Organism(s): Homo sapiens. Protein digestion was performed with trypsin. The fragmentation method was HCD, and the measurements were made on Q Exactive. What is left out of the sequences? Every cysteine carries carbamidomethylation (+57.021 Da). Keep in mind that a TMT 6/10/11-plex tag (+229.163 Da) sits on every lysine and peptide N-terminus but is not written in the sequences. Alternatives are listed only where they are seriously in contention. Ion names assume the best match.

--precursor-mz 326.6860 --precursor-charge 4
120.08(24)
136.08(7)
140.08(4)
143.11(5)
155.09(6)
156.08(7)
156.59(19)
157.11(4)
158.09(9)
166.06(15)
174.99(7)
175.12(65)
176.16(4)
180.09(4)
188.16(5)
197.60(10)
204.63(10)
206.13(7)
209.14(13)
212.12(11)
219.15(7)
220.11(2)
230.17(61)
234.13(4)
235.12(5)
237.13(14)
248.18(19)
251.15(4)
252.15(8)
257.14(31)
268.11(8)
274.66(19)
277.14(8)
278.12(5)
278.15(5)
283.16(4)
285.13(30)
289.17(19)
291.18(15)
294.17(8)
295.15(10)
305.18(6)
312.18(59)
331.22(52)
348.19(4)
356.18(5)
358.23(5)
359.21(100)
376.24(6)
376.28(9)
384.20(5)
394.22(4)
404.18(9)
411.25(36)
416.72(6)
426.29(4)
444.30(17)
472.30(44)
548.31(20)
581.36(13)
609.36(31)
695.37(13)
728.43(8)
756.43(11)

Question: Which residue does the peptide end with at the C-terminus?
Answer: Residue: arginine (R).

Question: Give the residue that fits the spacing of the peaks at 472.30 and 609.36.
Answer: The distance between the peaks is 137.06, which fits the residue mass of histidine (H), 137.06.

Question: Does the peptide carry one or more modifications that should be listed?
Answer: No, none to report.

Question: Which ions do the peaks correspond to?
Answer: 359.21 [b1], 175.12 [y1], 230.17 [tag ion], 312.18 [y2], 331.22 [a1], 472.30 [b2], 411.25 [y3], 257.14 [int. HF-CO], 609.36 [b3], 285.13 [int. HF], 120.08 [F immonium], 548.31 [y4], 156.59 [y2^2], 274.66 [y4^2], 444.30 [a2], 237.13 [y7^4], 581.36 [a3], 695.37 [y5], 756.43 [b4], 295.15 [y2-NH3], 158.09 [y1-NH3], 728.43 [a4], 294.17 [y2-H2O], 206.13 [y3^2], 416.72 [y6^2], 305.18 [b3^2], 384.20 [int. FHV], 278.15 [y6^3], 157.11 [y1-H2O], 348.19 [y5^2], 394.22 [y3-NH3], 251.15 [int. IH]

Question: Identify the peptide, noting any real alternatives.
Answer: EIHFHVHR
Assignment confidence: 0.99
Runners-up: n/a